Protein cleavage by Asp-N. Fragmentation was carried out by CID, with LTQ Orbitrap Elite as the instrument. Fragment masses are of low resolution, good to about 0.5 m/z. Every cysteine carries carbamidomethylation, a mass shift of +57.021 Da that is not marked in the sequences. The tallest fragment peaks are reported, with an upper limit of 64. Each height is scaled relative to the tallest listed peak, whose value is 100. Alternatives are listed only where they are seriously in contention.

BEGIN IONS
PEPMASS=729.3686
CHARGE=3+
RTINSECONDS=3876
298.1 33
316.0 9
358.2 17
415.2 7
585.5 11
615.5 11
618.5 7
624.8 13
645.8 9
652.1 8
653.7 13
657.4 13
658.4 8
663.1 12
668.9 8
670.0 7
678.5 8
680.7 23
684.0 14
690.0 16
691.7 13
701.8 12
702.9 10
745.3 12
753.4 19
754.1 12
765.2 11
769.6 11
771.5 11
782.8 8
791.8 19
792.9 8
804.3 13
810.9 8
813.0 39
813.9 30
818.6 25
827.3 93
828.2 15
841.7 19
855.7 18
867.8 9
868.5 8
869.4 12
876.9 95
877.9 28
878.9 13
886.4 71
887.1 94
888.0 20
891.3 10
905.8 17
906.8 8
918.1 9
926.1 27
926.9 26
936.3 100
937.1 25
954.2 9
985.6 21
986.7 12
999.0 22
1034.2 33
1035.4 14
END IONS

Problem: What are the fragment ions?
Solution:
769.6 → y13++
813.0 → y14++
886.4 → y15++
936.3 → y16++
985.6 → y17++
316.0 → b3
415.2 → b4
1034.2 → b18++
358.2 → y4-H2O
298.1 → b3-H2O

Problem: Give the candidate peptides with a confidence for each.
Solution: DTVVFSLNKKCEFNKNAAT (0.99)

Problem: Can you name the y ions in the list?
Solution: y13, y14, y15, y16 and y17.